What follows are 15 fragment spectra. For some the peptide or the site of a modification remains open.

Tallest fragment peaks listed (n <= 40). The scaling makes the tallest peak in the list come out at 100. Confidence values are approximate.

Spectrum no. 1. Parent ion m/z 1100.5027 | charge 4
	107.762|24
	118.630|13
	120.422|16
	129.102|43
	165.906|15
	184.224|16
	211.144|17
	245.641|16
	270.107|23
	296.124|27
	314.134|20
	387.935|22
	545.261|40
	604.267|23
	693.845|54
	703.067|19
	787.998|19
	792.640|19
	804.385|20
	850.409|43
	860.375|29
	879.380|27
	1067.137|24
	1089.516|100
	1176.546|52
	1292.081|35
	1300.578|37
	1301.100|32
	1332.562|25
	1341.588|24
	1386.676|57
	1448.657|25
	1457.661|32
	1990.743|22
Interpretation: no confident match

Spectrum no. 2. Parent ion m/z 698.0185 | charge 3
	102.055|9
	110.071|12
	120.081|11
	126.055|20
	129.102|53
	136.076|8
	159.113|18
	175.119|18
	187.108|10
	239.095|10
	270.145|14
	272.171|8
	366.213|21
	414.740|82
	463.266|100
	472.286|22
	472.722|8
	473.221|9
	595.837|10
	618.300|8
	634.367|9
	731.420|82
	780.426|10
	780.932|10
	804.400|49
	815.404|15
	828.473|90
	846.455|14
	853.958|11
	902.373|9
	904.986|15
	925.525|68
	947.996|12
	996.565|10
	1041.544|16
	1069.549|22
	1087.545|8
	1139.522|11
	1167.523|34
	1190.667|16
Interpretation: VSTFSGRS(ph)PPAPPPYKAPR
Probability: 0.80
Alternative assignments: VSTFS(ph)GRSPPAPPPYKAPR, probability 0.20
The site of the modification is ambiguous.
Peaks accounted for (top candidate):
175.119,y1
272.171,y2
634.367,y5
731.420,y6
366.213,y6++
828.473,y7
414.740,y7++
925.525,y8
463.266,y8++
996.565,y9
1190.667,y11
595.837,y11++
187.108,b2
902.373,b8
1167.523,b11
780.426,y15-H3PO4++
853.958,y16-H3PO4++
947.996,y18-H3PO4++
270.145,b3-H2O
804.400,b8-H3PO4
1069.549,b11-H3PO4
159.113,a2
1139.522,a11
120.081,imm F
136.076,imm Y
780.932,y15-H3PO4++ isotope

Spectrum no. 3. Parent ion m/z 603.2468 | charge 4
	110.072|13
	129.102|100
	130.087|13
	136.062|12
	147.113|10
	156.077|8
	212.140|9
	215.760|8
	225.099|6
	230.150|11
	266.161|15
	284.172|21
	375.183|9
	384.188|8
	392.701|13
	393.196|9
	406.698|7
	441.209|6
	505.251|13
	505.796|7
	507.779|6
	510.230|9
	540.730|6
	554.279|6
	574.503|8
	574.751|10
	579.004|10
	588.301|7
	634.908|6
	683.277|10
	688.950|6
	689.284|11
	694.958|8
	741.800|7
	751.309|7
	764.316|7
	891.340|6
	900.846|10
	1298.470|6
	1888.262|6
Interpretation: no peptide assigned

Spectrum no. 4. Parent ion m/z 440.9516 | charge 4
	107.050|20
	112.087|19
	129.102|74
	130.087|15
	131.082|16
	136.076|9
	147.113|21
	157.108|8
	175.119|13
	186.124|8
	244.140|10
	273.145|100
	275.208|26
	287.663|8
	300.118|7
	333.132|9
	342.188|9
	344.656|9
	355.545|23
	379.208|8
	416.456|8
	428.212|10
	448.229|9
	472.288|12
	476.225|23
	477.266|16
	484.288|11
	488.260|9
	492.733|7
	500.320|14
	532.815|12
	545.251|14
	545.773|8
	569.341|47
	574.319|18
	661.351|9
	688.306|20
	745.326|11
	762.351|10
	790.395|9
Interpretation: RSYS(ph)PDGKESPSDKK
Probability: 0.95
Molecular formula: C70H114N21O30P; Precursor error: -0.3 ppm; Cleavages seen: 9 of 14
Peaks accounted for:
147.113,y1
275.208,y2
477.266,y4
574.319,y5
287.663,y5++
661.351,y6
790.395,y7
488.260,y9++
545.773,y10++
244.140,b2
129.102,y1-H2O
130.087,y1-NH3
476.225,b4-H3PO4
688.306,b6-H3PO4
344.656,b6-H3PO4++
745.326,b7-H3PO4
545.251,b10-H3PO4++
379.208,a3
416.456,p-H3PO4++++
300.118,PSD internal
428.212,PSDK internal
112.087,imm R-NH3
136.076,imm Y

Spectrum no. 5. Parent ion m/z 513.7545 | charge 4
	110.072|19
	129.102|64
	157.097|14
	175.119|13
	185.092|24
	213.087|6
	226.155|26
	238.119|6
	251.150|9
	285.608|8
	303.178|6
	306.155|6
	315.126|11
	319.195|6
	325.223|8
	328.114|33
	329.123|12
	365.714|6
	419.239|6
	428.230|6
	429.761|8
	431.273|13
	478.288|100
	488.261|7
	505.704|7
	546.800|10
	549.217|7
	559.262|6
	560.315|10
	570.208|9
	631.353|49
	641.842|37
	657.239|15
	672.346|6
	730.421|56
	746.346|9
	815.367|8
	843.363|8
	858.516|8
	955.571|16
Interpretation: SPS(ph)PAHLPDDPKVAEKQR
Probability: 0.85
Alternative assignments: S(ph)PSPAHLPDDPKVAEKQR, probability 0.10
The site of the modification is ambiguous.
Molecular formula: C85H139N26O31P; Precursor error: +2.5 ppm; Cleavages seen: 11 of 17
Peaks accounted for (top candidate):
175.119,y1
303.178,y2
431.273,y3
560.315,y4
631.353,y5
730.421,y6
365.714,y6++
858.516,y7
429.761,y7++
955.571,y8
478.288,y8++
319.195,y8+++
641.842,y11++
428.230,y11+++
185.092,b2
657.239,b6
329.123,b6++
549.217,b10++
559.262,b6-H3PO4
672.346,b7-H3PO4
157.097,a2
213.087,PD internal
226.155,PK internal
251.150,HL internal
306.155,PAH internal
325.223,PKV internal
328.114,PDD internal
419.239,PAHL internal
570.208,PS(ph)PAH internal
110.072,imm H

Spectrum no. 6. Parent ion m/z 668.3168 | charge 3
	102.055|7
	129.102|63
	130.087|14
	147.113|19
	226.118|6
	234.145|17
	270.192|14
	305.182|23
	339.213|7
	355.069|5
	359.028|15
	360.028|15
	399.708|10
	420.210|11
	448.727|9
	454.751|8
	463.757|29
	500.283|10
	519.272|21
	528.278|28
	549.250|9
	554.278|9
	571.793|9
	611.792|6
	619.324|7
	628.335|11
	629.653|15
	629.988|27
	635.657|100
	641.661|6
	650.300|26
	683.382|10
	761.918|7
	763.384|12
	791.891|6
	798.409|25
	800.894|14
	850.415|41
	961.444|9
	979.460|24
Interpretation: RLS(ph)KSEDKESLTEDASK
Probability: 0.75
Alternative assignments: RLSKS(ph)EDKESLTEDASK, probability 0.25
The site of the modification is ambiguous.
Peaks accounted for (top candidate):
147.113,y1
234.145,y2
305.182,y3
420.210,y4
549.250,y5
650.300,y6
763.384,y7
850.415,y8
979.460,y9
554.278,y10++
611.792,y11++
270.192,b2
129.102,y1-H2O
130.087,y1-NH3
961.444,y9-H2O
339.213,b3-H3PO4
683.382,b6-H3PO4
798.409,b7-H3PO4
399.708,b7-H3PO4++
463.757,b8-H3PO4++
528.278,b9-H3PO4++
571.793,b10-H3PO4++
628.335,b11-H3PO4++
800.894,b14-H3PO4++
635.657,p-H3PO4+++
102.055,imm E

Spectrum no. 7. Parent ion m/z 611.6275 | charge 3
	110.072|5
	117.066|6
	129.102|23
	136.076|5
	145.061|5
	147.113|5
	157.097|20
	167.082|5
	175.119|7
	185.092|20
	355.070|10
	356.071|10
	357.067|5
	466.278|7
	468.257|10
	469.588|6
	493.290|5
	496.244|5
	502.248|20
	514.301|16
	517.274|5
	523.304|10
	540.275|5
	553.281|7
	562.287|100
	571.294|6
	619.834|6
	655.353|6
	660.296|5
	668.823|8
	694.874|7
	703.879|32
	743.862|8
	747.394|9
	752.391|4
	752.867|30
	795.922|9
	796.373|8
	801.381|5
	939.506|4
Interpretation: no peptide assigned

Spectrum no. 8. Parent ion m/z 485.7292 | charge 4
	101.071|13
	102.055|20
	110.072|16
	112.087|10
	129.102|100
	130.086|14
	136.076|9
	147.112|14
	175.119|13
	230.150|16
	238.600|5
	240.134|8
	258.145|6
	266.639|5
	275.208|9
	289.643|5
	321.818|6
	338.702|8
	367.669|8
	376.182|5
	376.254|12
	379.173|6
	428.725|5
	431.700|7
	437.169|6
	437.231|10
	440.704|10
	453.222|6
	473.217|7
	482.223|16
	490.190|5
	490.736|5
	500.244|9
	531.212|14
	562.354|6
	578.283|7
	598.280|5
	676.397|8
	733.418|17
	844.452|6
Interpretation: none found

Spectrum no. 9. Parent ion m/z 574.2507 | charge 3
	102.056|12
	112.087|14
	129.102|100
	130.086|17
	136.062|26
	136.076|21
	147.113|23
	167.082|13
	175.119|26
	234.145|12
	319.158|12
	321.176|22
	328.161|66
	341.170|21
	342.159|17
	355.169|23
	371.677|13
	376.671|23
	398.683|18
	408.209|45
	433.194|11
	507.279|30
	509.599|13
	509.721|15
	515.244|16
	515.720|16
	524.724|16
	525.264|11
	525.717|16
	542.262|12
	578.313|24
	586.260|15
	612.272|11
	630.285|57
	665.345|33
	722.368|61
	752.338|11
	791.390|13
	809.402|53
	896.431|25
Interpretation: TSRDTS(ph)PSSGSAVSSSK
Probability: 0.55
Alternative assignments: TSRDT(ph)SPSSGSAVSSSK, probability 0.25; TS(ph)RDTSPSSGSAVSSSK, probability 0.15; T(ph)SRDTSPSSGSAVSSSK, probability 0.05
The site of the modification is ambiguous.
Peaks accounted for (top candidate):
147.113,y1
234.145,y2
321.176,y3
408.209,y4
507.279,y5
578.313,y6
665.345,y7
722.368,y8
809.402,y9
896.431,y10
129.102,y1-H2O
130.086,y1-NH3
791.390,y9-H2O
328.161,b3-NH3
630.285,b6-H3PO4
112.087,imm R-NH3

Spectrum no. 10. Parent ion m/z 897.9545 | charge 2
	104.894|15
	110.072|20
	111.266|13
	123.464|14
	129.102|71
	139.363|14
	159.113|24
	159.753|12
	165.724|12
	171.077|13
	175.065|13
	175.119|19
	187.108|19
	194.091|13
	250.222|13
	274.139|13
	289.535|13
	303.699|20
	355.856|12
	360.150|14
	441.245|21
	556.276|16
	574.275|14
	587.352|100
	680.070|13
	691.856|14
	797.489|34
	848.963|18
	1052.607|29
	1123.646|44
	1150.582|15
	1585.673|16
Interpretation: no reliable match

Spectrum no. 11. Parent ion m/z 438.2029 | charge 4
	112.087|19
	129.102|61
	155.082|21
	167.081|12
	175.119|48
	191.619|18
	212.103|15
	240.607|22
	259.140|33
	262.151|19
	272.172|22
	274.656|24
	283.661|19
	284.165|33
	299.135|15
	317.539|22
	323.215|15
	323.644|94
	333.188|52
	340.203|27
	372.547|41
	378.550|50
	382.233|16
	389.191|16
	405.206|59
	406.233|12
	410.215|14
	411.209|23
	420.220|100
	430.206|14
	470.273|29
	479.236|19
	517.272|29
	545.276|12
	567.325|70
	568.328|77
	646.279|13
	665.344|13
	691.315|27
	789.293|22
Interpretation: no confident match

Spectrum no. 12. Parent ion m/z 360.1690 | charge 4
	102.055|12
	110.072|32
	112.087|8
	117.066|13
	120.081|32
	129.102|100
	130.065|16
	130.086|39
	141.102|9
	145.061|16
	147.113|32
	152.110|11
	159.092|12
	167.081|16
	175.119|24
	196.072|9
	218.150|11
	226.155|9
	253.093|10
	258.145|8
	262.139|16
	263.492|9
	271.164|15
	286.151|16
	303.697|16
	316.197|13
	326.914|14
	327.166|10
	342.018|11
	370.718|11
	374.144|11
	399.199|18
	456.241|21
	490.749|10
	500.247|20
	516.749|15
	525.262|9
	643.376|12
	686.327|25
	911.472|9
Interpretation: KSGSS(ph)PKWTHDK
Probability: 0.90
Molecular formula: C59H93N18O22P; Precursor error: +1.4 ppm; Cleavages seen: 6 of 11
Peaks accounted for:
147.113,y1
262.139,y2
399.199,y3
500.247,y4
686.327,y5
911.472,y7
456.241,y7++
129.102,y1-H2O
130.086,y1-NH3
490.749,y8-H3PO4++
110.072,imm H
159.092,imm W

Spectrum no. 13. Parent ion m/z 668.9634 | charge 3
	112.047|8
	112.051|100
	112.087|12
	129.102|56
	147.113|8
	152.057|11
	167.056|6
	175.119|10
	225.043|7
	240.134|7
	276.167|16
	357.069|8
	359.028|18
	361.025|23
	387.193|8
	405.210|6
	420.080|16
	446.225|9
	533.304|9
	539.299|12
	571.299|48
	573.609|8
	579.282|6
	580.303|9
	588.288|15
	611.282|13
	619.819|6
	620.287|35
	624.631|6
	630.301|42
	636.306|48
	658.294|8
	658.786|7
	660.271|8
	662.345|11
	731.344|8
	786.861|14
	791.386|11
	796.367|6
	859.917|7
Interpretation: STKEKQSS(ph)EEEEKETR
Probability: 0.50
Alternative assignments: STKEKQS(ph)SEEEEKETR, probability 0.45
The site of the modification is ambiguous.
Peaks accounted for (top candidate):
175.119,y1
276.167,y2
405.210,y3
533.304,y4
662.345,y5
791.386,y6
446.225,b4
387.193,y3-H2O
731.344,y12-H3PO4++
859.917,y14-H3PO4++
636.306,p-H3PO4+++
112.087,imm R-NH3

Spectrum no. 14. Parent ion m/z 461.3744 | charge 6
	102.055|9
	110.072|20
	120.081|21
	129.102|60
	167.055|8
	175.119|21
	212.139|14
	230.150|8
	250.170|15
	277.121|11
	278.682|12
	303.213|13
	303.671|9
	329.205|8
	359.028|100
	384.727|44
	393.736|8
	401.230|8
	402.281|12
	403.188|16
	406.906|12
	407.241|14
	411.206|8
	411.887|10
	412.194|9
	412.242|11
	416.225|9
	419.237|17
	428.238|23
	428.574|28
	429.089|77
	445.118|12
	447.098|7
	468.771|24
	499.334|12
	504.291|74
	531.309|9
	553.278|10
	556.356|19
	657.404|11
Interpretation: no reliable match

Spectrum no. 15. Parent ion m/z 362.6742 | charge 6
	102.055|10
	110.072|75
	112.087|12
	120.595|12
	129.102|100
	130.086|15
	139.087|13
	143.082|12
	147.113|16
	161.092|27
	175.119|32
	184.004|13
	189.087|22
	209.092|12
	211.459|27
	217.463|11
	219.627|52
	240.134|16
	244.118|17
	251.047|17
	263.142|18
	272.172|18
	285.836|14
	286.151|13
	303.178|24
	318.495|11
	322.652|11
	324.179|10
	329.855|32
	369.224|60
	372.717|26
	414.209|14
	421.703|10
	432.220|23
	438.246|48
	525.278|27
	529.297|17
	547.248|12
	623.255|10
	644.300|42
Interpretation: unidentified

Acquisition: Source species: Homo sapiens. Tandem mass spectra were obtained on Q Exactive HF.